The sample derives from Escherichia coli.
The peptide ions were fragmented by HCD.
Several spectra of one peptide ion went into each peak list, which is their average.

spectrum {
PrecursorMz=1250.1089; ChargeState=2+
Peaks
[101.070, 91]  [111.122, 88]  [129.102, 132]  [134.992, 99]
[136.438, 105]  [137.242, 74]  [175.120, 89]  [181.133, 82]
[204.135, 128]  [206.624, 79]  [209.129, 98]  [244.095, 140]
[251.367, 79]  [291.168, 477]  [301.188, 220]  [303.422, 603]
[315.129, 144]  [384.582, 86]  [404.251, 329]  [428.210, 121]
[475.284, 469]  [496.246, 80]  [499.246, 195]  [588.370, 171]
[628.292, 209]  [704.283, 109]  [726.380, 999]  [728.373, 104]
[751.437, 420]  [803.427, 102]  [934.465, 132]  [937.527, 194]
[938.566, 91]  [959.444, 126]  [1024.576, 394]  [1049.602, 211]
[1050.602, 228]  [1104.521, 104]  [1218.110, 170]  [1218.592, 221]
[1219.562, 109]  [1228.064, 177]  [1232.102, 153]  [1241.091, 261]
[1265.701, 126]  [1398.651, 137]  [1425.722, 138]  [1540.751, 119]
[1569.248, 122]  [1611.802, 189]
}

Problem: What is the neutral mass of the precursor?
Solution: Mass (neutral) 2498.203 Da, computed as (m/z − 1.00728) × 2.

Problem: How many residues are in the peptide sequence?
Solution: 23 residues long.

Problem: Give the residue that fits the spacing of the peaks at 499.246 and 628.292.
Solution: Taking the difference yields 129.046, in agreement with glutamate (E), residue mass 129.043.

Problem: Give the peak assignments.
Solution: 204.135 (y2); 291.168 (y3); 404.251 (y4); 475.284 (y5); 588.370 (y6); 751.437 (y7); 937.527 (y9); 1024.576 (y10); 1265.701 (y12); 1425.722 (y13); 1540.751 (y14); 1611.802 (y15); 428.210 (b4); 499.246 (b5); 628.292 (b6); 959.444 (b9); 129.102 (y1-H2O); 1218.110 (prec-CH4SO++); 1241.091 (prec-H2O++); 244.095 (int DQ); 315.129 (int DQA); 101.070 (immonium Q); 1218.592 (prec-CH4SO++ iso1)

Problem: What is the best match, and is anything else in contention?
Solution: AIDQAELM[+15.9949]ADC[+57.0215]QISSVYLALSGK - 99%

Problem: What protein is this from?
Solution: Cell division protein FtsA (ftsA, P0ABH0), residues 64 to 86.

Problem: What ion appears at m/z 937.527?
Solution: Ion y9 is the peak at m/z 937.527: the last 9 residues (SVYLALSGK), charge 1+.

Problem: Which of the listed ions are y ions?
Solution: y2, y3, y4, y5, y6, y7, y9, y10, y12, y13, y14 and y15.

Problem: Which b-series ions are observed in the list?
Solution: b4, b5, b6 and b9.